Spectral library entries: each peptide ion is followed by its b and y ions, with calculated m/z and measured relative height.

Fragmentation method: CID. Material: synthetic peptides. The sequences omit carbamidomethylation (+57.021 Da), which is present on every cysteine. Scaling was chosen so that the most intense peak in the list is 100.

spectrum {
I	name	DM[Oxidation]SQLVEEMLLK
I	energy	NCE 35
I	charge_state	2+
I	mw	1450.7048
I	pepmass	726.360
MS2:
[1305.61, 18%] <b11+>;[1192.52, 18%] <b10+>;[1189.65, 1%] <y10+>;[1079.44, 9%] <b9+>;[974.56, 95%] <y8+>;[948.40, 11%] <b8+>;[861.48, 88%] <y7+>;[819.36, 12%] <b7+>;[762.41, 100%] <y6+>;[690.31, 43%] <b6+>
[633.36, 41%] <y5+>;[595.33, 6%] <y10++>;[591.24, 29%] <b5+>;[504.32, 28%] <y4+>;[487.78, 2%] <y8++>;[478.16, 20%] <b4+>;[431.24, 1%] <y7++>;[373.28, 12%] <y3+>;[350.10, 2%] <b3+>;[263.07, 4%] <b2+>
[260.20, 9%] <y2+>
}

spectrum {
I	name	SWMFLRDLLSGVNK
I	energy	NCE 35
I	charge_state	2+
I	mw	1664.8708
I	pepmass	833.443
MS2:
[1519.77, 23%] <b13+>;[1405.73, 76%] <b12+>;[1392.77, 9%] <y12+>;[1306.66, 35%] <b11+>;[1261.73, 10%] <y11+>;[1249.64, 32%] <b10+>;[1162.61, 100%] <b9+>;[1114.66, 13%] <y10+>;[1049.52, 42%] <b8+>;[1001.57, 12%] <y9+>
[936.44, 45%] <b7+>;[845.47, 10%] <y8+>;[821.41, 23%] <b6+>;[789.93, 45%] <y13++>;[760.39, 8%] <b13++>;[730.45, 43%] <y7+>;[703.37, 14%] <b12++>;[696.89, 20%] <y12++>;[665.31, 4%] <b5+>;[653.83, 9%] <b11++>
[631.37, 16%] <y11++>;[625.32, 6%] <b10++>;[617.36, 30%] <y6+>;[552.23, 8%] <b4+>;[525.27, 4%] <b8++>;[504.28, 48%] <y5+>;[501.29, 3%] <y9++>;[417.25, 23%] <y4+>;[405.16, 9%] <b3+>;[365.73, 2%] <y7++>
[360.22, 9%] <y3+>;[274.12, 14%] <b2+>;[261.16, 19%] <y2+>
}

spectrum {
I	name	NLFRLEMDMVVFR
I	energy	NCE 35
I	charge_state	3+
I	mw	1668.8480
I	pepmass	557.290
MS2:
[1348.68, 1%] <b11+>;[1249.61, 1%] <b10+>;[1150.54, 3%] <b9+>;[1026.47, 1%] <y8+>;[1019.50, 5%] <b8+>;[904.47, 2%] <b7+>;[897.43, 3%] <y7+>;[778.41, 2%] <y12++>;[773.43, 4%] <b6+>;[766.39, 7%] <y6+>
[748.38, 3%] <b12++>;[721.87, 100%] <y11++>;[674.84, 10%] <b11++>;[651.36, 5%] <y5+>;[648.33, 6%] <y10++>;[644.39, 1%] <b5+>;[625.31, 27%] <b10++>;[575.77, 14%] <b9++>;[570.28, 1%] <y9++>;[531.30, 28%] <b4+>
[520.32, 21%] <y4+>;[513.74, 4%] <y8++>;[510.25, 15%] <b8++>;[452.74, 4%] <b7++>;[449.22, 5%] <y7++>;[421.26, 33%] <y3+>;[387.22, 4%] <b6++>;[383.70, 2%] <y6++>;[375.20, 3%] <b3+>;[326.19, 3%] <y5++>
[322.19, 7%] <y2+>;[266.16, 1%] <b4++>;[260.67, 1%] <y4++>;[228.13, 7%] <b2+>;[211.13, 1%] <y3++>;[175.12, 2%] <y1+>
}